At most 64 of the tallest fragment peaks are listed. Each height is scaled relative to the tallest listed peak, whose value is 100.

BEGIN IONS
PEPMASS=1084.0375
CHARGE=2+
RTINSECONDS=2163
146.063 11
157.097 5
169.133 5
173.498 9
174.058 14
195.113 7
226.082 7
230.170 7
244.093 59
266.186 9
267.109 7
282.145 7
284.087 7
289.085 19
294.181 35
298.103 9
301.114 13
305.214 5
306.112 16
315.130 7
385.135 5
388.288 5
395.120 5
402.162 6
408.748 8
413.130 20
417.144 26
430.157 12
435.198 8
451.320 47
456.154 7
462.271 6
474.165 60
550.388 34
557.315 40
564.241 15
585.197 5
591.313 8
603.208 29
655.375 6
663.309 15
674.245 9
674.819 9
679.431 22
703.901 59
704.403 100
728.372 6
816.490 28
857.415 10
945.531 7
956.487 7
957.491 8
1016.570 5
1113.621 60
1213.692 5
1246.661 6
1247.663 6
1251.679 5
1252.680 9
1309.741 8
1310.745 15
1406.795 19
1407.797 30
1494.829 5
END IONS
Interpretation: (ac)-MDQGEASPPVPAEHEVK(tmtpro) 0.99
Mods: acetylation on the N-terminus and a TMTpro tag on K17 | Molecular formula: C87[13C]7H148N22[15N]2O32S | Monoisotopic mass: 2166.0588 Da | Error: +0.8 ppm | Explained intensity: 76% | Cleavages seen: 15 of 16 | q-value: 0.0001 | Protein match: Rho guanine nucleotide exchange factor 10 (Arhgef10, A6IWD5) | Taxon: Rattus norvegicus | Stretches of unproven order: P9-V10
What each peak is: 704.403 (y10^2 isotope) | 1113.621 (y7) | 474.165 (b4) | 244.093 (DQ internal) | 703.901 (y10^2) | 451.320 (y1) | 294.181 (PPV internal) | 550.388 (y2) | 1407.797 (y10 isotope) | 603.208 (b5) | 816.490 (y4) | 417.144 (b3) | 679.431 (y3) | 1406.795 (y10) | 289.085 (b2) | 663.309 (PAEHEV internal) | 564.241 (PAEHE internal) | 174.058 (b1) | 301.114 (DQG internal) | 430.157 (DQGE internal) | 146.063 (a1) | 674.245 (b6) | 591.313 (PPVPAE internal) | 1309.741 (y9) | 435.198 (PAEH internal) | 945.531 (y5) | 282.145 (SPP internal) | 267.109 (EH internal) | 315.130 (QGE internal) | 195.113 (PP internal) | 456.154 (b4-H2O) | 462.271 (PPVPA internal) | 655.375 (y9^2) | 305.214 (intact tag) | 1016.570 (y6) | 585.197 (b5-H2O)

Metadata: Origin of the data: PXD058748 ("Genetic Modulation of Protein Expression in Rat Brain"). The biological source of the sample is Rattus norvegicus. Conditions of this sample: material: whole brain. The proteins had been digested by trypsin. Setup: Orbitrap Fusion, HCD.